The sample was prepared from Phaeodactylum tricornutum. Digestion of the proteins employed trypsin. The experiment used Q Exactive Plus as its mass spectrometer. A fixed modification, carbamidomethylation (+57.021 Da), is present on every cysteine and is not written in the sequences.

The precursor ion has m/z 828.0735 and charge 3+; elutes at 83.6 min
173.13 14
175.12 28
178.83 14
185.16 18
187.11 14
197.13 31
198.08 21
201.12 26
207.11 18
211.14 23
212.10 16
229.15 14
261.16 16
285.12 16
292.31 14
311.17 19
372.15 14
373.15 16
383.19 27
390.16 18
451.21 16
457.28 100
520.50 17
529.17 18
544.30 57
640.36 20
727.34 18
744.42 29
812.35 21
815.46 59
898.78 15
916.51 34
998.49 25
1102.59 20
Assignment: SSQSFFQPVADWWTASISPNVK (confidence 90%)
Elemental formula: C115H164N28O34
Theoretical neutral mass: 2481.1965 Da
Mass error: +0.9 ppm
Bonds covered: 8 of 21
Species: Phaeodactylum tricornutum
Order taken from the database: S1-S4, F5-Q7, P8-W12, S16-I17, P19-K22
Fragment annotation: {"y4": 457.28, "y5 +S": 544.30, "y7 +SI": 744.42, "y8 +A": 815.46, "y9 +T": 916.51, "y10 +W": 1102.59, "b4": 390.16, "b7 +FFQ": 812.35, "y2-NH3": 229.15, "y6-NH3": 640.36, "b3-H2O": 285.12, "b4-H2O": 372.15, "int. SI-CO": 173.13, "int. PV": 197.13, "int. SI": 201.12, "int. PN": 212.10, "int. PNV": 311.17, "int. PVAD": 383.19}